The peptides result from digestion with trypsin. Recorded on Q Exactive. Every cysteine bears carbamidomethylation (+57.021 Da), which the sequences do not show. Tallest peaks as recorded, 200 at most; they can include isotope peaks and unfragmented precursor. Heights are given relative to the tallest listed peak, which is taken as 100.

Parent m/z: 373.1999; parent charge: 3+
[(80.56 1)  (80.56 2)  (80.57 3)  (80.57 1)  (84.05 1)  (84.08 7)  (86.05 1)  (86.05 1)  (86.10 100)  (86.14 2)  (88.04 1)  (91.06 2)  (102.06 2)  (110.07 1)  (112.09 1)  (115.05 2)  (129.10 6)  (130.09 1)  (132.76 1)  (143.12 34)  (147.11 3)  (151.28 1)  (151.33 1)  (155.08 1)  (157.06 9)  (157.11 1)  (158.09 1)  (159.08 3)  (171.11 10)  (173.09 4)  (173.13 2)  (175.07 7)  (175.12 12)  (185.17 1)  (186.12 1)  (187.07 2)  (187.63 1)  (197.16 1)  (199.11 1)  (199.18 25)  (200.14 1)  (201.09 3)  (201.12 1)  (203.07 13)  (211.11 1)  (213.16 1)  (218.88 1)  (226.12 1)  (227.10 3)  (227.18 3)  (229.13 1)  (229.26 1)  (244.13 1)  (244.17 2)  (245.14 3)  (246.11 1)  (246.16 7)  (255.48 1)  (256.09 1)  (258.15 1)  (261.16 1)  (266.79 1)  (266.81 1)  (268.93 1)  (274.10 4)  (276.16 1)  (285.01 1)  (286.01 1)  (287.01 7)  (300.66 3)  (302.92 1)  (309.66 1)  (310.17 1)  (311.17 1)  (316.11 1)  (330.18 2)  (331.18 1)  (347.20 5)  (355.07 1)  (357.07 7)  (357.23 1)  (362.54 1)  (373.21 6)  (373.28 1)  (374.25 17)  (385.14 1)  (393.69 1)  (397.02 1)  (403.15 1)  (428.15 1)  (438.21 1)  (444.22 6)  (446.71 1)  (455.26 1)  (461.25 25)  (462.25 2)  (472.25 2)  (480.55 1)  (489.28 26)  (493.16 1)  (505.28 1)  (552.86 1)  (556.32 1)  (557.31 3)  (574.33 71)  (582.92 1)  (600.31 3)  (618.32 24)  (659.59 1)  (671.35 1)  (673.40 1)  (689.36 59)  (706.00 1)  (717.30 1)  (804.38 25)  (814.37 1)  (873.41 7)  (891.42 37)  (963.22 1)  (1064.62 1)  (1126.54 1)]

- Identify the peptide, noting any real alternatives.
  LISDAEDKAR (confidence 0.99)

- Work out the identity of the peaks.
  175.12,y1
246.16,y2
187.63,y3²⁺
489.28,y4
245.14,y4²⁺
618.32,y5
309.66,y5²⁺
689.36,y6
804.38,y7
891.42,y8
227.18,b2
157.11,y1-H2O
158.09,y1-NH3
229.13,y2-NH3
357.23,y3-NH3
472.25,y4-NH3
600.31,y5-H2O
300.66,y5-H2O²⁺
671.35,y6-H2O
393.69,y7-H2O²⁺
873.41,y8-H2O
199.18,a2
159.08,internal DA-CO
173.09,internal AE-CO
173.13,internal IS-CO
175.07,internal SD-CO
187.07,internal DA
200.14,internal KA
201.09,internal AE
201.12,internal IS
203.07,internal SD
244.13,internal DK
256.09,internal SDA-H2O
274.10,internal SDA
316.11,internal DAE
403.15,internal SDAE
84.05,E-H2O immonium
84.08,K-NH3 immonium
86.10,L/I immonium
88.04,D immonium
102.06,E immonium
112.09,R-NH3 immonium
Probable second peptide in the scan: AVLNTAR (2+), giving b2 171.11, y3 347.20, y4 461.25, y5 574.33, y6 673.40